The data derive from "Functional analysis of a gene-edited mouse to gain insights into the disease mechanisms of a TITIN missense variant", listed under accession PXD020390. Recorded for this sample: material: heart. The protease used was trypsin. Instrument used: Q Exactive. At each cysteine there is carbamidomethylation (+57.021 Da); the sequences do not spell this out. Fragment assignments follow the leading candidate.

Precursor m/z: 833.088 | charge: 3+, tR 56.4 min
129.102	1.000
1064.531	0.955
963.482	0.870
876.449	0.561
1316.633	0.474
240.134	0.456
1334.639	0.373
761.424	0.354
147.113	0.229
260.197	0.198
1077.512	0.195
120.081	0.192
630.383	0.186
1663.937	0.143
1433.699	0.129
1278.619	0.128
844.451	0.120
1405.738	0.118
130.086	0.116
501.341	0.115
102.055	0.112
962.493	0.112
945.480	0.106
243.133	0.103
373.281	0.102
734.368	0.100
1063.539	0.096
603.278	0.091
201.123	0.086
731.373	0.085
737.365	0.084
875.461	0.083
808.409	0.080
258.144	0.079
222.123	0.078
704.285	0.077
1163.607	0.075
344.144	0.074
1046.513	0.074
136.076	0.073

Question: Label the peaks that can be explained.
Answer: y1 (147.113), y2 (260.197), y3 (373.281), y4 (501.341), y5 (630.383), y6 (761.424), y7 (876.449), y8 (963.482), y9 (1064.531), y10 (1163.607), y11 (1278.619), b2 (258.144), b11 (1334.639), b12 (1433.699), y1-H2O (129.102), y1-NH3 (130.086), y8-H2O (945.480), y9-H2O (1046.513), b2-H2O (240.134), b5-H2O (603.278), b6-H2O (731.373), b7-H2O (844.451), b11-H2O (1316.633), a1 (102.055), VT internal (201.123), LE internal (243.133), LDD internal (344.144), immonium F (120.081)

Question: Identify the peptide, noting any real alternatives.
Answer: EKSEFKLELDDVTSN(+0.98)MEQIIK
How sure: firm
Lower-ranked matches: -

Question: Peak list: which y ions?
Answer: y1, y2, y3, y4, y5, y6, y7, y8, y9, y10 and y11.

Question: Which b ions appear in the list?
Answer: b2, b11 and b12.

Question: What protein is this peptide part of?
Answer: Myosin-6 (Myh6, Q02566), residues 1222 to 1242 (shared; other genes: 1).